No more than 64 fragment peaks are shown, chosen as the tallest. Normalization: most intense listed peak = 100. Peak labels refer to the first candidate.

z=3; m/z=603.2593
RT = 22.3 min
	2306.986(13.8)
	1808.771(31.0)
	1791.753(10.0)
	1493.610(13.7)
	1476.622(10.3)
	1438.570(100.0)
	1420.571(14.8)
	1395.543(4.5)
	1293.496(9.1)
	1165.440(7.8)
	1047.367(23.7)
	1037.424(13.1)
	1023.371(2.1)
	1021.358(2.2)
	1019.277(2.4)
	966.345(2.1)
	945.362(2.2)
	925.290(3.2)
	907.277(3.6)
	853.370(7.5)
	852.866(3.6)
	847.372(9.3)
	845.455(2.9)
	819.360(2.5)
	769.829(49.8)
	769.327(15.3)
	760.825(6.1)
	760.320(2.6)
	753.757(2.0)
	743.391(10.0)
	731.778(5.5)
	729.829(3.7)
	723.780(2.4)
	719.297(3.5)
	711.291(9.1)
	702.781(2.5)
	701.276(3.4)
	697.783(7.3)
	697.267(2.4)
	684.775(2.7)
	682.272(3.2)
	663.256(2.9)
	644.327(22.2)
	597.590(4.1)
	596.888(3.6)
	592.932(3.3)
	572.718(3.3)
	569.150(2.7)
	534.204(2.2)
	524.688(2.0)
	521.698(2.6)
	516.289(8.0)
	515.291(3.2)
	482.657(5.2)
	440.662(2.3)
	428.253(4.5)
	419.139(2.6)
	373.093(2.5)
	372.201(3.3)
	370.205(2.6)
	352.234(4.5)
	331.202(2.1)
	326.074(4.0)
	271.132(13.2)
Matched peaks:
  428.253 y4+
  515.291 y5+ +S
  644.327 y6+ +E
  743.391 y7+ +V
  372.201 y7++
  1438.570 y15+
  769.327 y16++ +V
  847.372 y18++ +GV
  370.205 b4+
  1293.496 b14+
  1420.571 y15-H2O+
  711.291 y15-NH3++
  760.320 y16-H2O++
  760.825 y16-NH3++
  1047.367 b12-H2O+
  597.590 precursor-NH3+++
Rank 1: NGVVPGSDGAGTVESVGPR + an iron(III) ion in place of three protons (+52.911 Da) (site open) - 0.40
Precursor neutral mass: 1806.756 Da

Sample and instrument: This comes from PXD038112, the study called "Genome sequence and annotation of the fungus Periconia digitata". Species of origin: Periconia digitata. Experimental condition: strain: Y3 (CNCM I-4278); material: mycelium. Proteins were proteolysed with trypsin. The spectra were recorded on timsTOF Pro.